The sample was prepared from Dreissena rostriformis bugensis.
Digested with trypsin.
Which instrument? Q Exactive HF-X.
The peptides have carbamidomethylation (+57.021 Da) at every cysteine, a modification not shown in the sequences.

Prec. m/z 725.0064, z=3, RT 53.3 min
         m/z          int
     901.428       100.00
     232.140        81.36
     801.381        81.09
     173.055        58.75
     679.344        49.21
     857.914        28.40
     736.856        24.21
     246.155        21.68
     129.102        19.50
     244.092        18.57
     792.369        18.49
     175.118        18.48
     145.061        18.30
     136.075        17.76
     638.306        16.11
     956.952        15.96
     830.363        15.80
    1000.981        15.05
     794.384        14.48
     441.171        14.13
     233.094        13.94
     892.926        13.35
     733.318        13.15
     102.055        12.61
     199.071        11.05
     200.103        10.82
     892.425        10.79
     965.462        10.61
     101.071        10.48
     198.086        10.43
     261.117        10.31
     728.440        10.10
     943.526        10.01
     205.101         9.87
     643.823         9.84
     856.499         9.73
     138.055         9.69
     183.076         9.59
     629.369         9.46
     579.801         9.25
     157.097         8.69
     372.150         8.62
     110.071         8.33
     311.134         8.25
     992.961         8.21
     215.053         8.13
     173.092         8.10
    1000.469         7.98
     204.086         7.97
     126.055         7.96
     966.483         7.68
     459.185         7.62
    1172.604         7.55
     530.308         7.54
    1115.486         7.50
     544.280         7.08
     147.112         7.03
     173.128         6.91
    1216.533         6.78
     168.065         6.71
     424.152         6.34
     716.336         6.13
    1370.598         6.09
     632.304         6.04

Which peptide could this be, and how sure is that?
[Carbamyl]-EAQSIEDAQAHRPHNVDGR
Probability correct: 0.90

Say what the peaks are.
101.071 -> immonium Q, 102.055 -> immonium E, 110.071 -> immonium H, 145.061 -> a1, 173.055 -> b1, 175.118 -> y1, 200.103 -> internal AQ, 232.140 -> y2, 244.092 -> b2, 372.150 -> b3, 441.171 -> b4-H2O, 459.185 -> b4, 544.280 -> y9++, 579.801 -> y10++, 643.823 -> y11++, 679.344 -> y12++, 736.856 -> y13++, 792.369 -> y14-H2O++, 794.384 -> y7, 801.381 -> y14++, 857.914 -> y15++, 892.425 -> y16-H2O++, 892.926 -> y16-NH3++, 901.428 -> y16++, 956.952 -> y17-NH3++, 965.462 -> y17++, 1000.981 -> y18++

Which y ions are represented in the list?
y1, y2, y7, y9, y10, y11, y12, y13, y14, y15, y16, y17 and y18.

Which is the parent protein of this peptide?
RRM domain-containing protein (DPMN_153994, A0A9D4J5B4, Dreissena polymorpha), residues 65 to 83.